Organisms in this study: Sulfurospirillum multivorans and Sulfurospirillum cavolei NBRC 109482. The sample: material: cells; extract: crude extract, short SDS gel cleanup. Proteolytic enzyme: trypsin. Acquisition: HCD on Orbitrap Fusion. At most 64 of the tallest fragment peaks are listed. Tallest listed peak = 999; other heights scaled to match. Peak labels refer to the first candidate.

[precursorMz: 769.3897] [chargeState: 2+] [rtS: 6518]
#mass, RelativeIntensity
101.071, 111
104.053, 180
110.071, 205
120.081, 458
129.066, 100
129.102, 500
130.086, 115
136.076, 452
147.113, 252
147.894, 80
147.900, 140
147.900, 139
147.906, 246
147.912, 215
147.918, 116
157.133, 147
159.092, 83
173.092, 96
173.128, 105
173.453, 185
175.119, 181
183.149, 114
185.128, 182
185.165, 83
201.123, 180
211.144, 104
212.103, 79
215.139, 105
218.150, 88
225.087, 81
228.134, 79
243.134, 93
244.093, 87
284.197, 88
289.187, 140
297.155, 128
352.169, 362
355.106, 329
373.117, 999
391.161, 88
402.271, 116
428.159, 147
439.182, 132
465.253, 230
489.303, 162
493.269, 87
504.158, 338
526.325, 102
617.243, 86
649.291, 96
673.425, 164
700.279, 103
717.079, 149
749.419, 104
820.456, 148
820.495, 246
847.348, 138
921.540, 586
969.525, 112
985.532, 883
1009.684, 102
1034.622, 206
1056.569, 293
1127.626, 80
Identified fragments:
104.053,M immonium
120.081,F immonium
129.102,y1-H2O
130.086,y1-NH3
147.113,y1
201.123,y2-NH3
218.150,y2
289.187,y3
355.106,b3-H2O
373.117,b3
402.271,y4
489.303,y5
504.158,b4
617.243,b5
673.425,y7
700.279,b6-H2O
820.495,y8
847.348,b7-H2O
921.540,y9
1034.622,y10
Candidate peptides:
1. C[+57.0215]TQ[-17.0265]MLTFALSIAAK - 75%
2. other - 25%
Observed mass: 1536.765 Da